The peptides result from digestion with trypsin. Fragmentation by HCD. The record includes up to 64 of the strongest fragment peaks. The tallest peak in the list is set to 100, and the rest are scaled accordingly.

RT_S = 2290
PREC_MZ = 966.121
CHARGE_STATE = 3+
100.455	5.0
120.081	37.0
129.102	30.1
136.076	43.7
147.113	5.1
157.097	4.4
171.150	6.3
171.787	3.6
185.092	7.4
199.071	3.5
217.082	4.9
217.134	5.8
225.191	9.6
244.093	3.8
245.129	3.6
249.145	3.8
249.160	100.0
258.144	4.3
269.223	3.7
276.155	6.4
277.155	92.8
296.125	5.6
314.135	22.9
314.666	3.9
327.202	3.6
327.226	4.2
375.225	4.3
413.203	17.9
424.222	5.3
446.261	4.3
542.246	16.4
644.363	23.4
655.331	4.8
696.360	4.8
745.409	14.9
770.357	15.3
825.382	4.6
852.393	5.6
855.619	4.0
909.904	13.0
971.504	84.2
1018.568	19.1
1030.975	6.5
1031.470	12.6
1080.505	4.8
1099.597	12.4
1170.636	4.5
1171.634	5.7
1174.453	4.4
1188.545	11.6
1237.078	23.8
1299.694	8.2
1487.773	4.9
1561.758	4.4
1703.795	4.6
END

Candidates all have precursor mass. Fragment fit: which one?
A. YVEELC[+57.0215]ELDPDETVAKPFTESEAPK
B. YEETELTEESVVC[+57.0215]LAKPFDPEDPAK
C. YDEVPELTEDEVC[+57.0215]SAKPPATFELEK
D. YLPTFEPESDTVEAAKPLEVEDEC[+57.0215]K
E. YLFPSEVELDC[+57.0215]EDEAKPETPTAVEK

Result: E, YLFPSEVELDC[+57.0215]EDEAKPETPTAVEK.

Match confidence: firm, 99%
Peaks accounted for: imm(F) (120.081) | y1-H2O (129.102) | imm(Y) (136.076) | y1 (147.113) | int. PS-CO (157.097) | int. PS (185.092) | int. SE-H2O (199.071) | int. SE (217.082) | int. FP-CO (217.134) | int. FP (245.129) | a2 (249.160) | y2-H2O (258.144) | y2 (276.155) | b2 (277.155) | int. PSE-H2O (296.125) | int. PSE (314.135) | y3 (375.225) | int. PSEV (413.203) | b3 (424.222) | y4 (446.261) | int. PSEVE (542.246) | y6 (644.363) | int. PSEVEL (655.331) | y7 (745.409) | y15++ (852.393) | y16++ (909.904) | y9 (971.504) | y18++ (1030.975) | y18++ isotope (1031.470) | y19++ (1080.505) | y10 (1099.597) | y11 (1170.636) | y11 isotope (1171.634) | y21++ (1188.545) | y22++ (1237.078) | y15 (1703.795)